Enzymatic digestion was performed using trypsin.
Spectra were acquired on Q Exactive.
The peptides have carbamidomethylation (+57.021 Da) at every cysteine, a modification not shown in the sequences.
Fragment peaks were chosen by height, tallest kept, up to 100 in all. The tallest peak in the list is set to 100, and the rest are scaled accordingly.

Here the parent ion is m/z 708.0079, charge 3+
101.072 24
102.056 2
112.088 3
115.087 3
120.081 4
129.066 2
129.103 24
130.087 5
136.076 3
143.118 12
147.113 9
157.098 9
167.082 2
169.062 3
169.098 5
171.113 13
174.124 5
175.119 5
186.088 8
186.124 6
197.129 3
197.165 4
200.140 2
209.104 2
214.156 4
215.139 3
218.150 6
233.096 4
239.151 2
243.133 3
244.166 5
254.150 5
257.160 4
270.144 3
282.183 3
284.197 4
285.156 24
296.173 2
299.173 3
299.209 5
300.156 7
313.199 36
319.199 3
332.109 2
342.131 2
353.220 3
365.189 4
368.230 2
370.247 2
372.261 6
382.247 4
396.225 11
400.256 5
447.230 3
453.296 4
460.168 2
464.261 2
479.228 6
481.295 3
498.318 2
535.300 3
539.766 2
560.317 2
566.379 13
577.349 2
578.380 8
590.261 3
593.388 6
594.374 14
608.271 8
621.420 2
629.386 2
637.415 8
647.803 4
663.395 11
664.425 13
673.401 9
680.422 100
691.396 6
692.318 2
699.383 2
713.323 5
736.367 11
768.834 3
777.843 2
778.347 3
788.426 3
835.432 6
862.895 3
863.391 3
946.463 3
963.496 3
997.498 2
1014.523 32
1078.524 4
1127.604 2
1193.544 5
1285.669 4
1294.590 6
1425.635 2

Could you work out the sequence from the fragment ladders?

Precursor: m/z 708.0079; charge: 3+; neutral mass: 2121.002 Da.

y ions, from the C-terminus, starting at water plus a proton (19.018):
y1 147.113: +128.095 = K
y2 218.150: +71.037 = A
y3 319.199: +101.049 = T
y4 479.228: +160.029 = C(+57.02)
y5 608.271: +129.043 = E
y6 736.367: +128.096 = K
y7 835.432: +99.065 = V
y8 963.496: +128.064 = Q
y9 1078.524: +115.028 = D
y10 1193.544: +115.020 = D
y11 1294.590: +101.046 = T
y12 1425.635: +131.045 = M
Delta (MH+ - last y): 696.37 = an unresolved gap

b ladder, read from the N-terminal end, beginning with a proton (1.007):
b(n) 157.098: +156.091 = perhaps R, or G + V (order unknown)
b(n) 285.156: +128.058 = Q

Between the cleavages of b 285.156 and y 1425.635, by the precursor mass: 412.23 = an unresolved gap

Together the steps give [156.091]Q[412.23]MTDDQVKECTAK, with each open stretch written as its mass.

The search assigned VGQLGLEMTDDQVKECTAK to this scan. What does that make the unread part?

- VG: calculated 156.090, observed 156.091
- LGLE: calculated 412.232, observed 412.23
Calculated mass 2121.008 Da; observed 2121.002 Da.

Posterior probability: 99%
Marked peaks: 147.113 = y1 | 218.150 = y2 | 319.199 = y3 | 479.228 = y4 | 608.271 = y5 | 736.367 = y6 | 835.432 = y7 | 963.496 = y8 | 1078.524 = y9 | 539.766 = y9++ | 1193.544 = y10 | 1294.590 = y11 | 647.803 = y11++ | 1425.635 = y12 | 713.323 = y12++ | 777.843 = y13++ | 862.895 = y15++ | 157.098 = b2 | 285.156 = b3 | 130.087 = y1-NH3 | 200.140 = y2-H2O | 590.261 = y5-H2O | 946.463 = y8-NH3 | 768.834 = y13-H2O++ | 129.103 = a2 | 257.160 = a3 | 284.197 = int(LGL) | 299.173 = int(GQL) | 300.156 = int(GLE) | 332.109 = int(TDD) | 460.168 = int(TDDQ) | 101.072 = imm Q | 102.056 = imm E | 778.347 = y13++ 13C | 863.391 = y15++ 13C